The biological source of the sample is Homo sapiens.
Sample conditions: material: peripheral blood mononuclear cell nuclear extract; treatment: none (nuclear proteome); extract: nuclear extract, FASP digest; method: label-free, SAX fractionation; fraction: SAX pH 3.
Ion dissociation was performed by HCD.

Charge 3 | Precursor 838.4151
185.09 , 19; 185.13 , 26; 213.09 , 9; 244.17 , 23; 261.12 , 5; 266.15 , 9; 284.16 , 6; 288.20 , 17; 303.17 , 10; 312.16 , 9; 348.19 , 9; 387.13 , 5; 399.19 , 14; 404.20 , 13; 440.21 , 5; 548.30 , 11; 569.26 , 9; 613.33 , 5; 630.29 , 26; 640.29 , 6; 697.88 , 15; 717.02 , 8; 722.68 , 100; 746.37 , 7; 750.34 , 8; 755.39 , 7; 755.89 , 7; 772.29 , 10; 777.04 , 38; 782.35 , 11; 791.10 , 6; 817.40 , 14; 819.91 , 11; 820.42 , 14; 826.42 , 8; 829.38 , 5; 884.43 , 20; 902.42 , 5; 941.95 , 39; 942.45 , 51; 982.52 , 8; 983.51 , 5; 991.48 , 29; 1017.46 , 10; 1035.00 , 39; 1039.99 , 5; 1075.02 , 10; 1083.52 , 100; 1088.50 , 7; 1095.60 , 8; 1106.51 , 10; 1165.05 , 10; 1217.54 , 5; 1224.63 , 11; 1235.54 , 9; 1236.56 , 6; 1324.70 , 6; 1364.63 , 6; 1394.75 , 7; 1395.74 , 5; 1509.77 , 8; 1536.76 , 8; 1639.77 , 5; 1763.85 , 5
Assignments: 244.17 y2; 404.20 y3; 630.29 y5; 826.42 y7; 982.52 y8; 1095.60 y9; 548.30 y9²⁺; 1224.63 y10; 1394.75 y12; 697.88 y12²⁺; 1509.77 y13; 755.39 y13²⁺; 819.91 y14²⁺; 884.43 y15²⁺; 941.95 y16²⁺; 991.48 y17²⁺; 1035.00 y18²⁺; 1083.52 y19²⁺; 722.68 y19³⁺; 1165.05 y20²⁺; 777.04 y20³⁺; 185.13 b2; 348.19 b3; 746.37 b7; 185.09 internal-PS; 261.12 internal-YP; 266.15 internal-PSV-H2O; 284.16 internal-PSV; 387.13 internal-PEC[Carbamidomethyl]; 399.19 internal-PSVD; 755.89 y13²⁺ iso1; 942.45 y16²⁺ iso1
Candidate peptides:
1. ALYPSVDEEDAVEIRPVPEC[Carbamidomethyl]PK (0.99)
Elemental formula: C110H173N27O38S | Error: +3.1 ppm | Bonds covered: 16 of 21 | From protein: Dedicator of cytokinesis protein 8 (DOCK8, Q8NF50) | Protein's organism: Homo sapiens | Precursor neutral mass: 2512.223 Da